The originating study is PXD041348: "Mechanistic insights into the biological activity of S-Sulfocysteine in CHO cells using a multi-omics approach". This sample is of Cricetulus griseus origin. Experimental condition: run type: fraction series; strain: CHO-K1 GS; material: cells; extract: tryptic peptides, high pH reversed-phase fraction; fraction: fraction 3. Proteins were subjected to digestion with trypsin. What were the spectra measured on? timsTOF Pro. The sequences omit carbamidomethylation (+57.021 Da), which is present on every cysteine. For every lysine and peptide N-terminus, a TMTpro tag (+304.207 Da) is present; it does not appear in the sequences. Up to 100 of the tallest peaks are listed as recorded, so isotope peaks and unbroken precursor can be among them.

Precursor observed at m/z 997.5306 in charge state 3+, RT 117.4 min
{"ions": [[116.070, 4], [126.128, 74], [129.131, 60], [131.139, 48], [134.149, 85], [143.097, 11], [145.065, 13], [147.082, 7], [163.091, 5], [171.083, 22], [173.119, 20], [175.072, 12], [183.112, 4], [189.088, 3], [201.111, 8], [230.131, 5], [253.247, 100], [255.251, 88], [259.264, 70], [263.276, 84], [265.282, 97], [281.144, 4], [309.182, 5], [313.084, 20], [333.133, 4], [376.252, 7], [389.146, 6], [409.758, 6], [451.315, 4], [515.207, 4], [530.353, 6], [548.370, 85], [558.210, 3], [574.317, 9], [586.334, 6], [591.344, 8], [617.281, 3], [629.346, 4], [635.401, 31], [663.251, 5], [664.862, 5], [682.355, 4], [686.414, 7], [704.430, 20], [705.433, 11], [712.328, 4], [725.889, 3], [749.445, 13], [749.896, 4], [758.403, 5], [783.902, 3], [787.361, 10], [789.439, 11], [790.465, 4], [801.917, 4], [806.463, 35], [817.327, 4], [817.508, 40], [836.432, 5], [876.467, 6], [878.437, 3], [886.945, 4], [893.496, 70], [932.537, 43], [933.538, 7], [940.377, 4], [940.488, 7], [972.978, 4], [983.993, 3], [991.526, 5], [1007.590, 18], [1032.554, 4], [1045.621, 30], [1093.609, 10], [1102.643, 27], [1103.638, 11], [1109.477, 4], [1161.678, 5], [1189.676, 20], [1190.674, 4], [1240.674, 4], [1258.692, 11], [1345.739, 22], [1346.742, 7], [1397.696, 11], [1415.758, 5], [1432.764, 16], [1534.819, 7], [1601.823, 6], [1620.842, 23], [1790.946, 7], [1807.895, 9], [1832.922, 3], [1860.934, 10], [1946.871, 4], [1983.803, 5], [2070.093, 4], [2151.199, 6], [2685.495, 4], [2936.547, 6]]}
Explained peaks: 126.128 -> reporter, 129.131 -> reporter, 131.139 -> reporter, 134.149 -> reporter, 175.072 -> int SS, 189.088 -> int ST, 376.252 -> b(1), 451.315 -> y(1), 548.370 -> y(2), 574.317 -> b(3)-17, 591.344 -> b(3), 635.401 -> y(3), 686.414 -> b(4)-18, 704.430 -> b(4), 705.433 -> b(4) iso1, 749.445 -> y(4), 789.439 -> y(5)-17, 806.463 -> y(5), 817.508 -> b(5), 876.467 -> y(6)-17, 893.496 -> y(6), 932.537 -> b(6), 933.538 -> b(6) iso1, 991.526 -> precursor-18^3, 1045.621 -> b(7), 1093.609 -> y(8), 1102.643 -> b(8), 1103.638 -> b(8) iso1, 1161.678 -> a(9), 1189.676 -> b(9), 1190.674 -> b(9) iso1, 1258.692 -> b(10)-18, 1345.739 -> b(11)-18, 1346.742 -> b(11)-18 iso1, 1432.764 -> b(12)-18, 1534.819 -> b(13)-17, 1620.842 -> b(14)-18
Leading candidate: AQSLIDLGSSSSTSSTASLSGNSPK
Est. probability: 0.99
Modified residues: only the fixed ones
Formula: C112[13C]14H214N30[15N]4O48
Explained intensity: 52%
Cleavages seen: 15 of 24
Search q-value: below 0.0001
Measured neutral mass: 2989.570 Da
Residues whose order the peaks leave open: Q2-S3, S10-A17, S18-L19